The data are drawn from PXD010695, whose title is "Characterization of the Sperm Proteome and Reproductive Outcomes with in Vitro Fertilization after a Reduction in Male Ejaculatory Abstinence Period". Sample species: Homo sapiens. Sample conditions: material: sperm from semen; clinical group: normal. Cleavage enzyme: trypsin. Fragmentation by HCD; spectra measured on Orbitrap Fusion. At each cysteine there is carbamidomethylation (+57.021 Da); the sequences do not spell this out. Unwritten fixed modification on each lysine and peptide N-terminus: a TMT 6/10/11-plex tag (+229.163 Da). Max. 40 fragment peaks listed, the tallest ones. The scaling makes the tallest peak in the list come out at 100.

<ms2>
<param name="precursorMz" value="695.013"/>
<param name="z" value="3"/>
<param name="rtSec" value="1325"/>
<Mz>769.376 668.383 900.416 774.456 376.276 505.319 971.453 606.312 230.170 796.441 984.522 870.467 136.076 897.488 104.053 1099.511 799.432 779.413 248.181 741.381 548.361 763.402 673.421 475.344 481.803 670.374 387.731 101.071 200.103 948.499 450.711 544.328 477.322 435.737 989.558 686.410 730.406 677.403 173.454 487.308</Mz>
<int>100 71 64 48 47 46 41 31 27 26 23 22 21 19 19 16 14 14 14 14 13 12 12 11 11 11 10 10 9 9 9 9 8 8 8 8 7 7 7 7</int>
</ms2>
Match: STMGYMAQSTQYEK
How sure: 99%
PTMs: only the fixed ones
Molecular formula: C84[13C]8H145N19[15N]2O29S2
Bonds covered: 10 of 13
Protein: A-kinase anchor protein 4 (AKAP4, Q5JQC9)
Species: Homo sapiens
Peptide ends: one end was not made by the enzyme
Order not shown by the fragments: S1-G4
Matched peaks: 769.376 -> b5; 668.383 -> y3; 900.416 -> b6; 376.276 -> y1; 505.319 -> y2; 971.453 -> b7; 606.312 -> b4; 230.170 -> whole tag; 796.441 -> y4; 984.522 -> y6; 136.076 -> immonium Y; 897.488 -> y5; 104.053 -> immonium M; 1099.511 -> b8; 779.413 -> y4-NH3; 741.381 -> a5; 101.071 -> immonium Q; 200.103 -> internal-AQ; 487.308 -> y2-H2O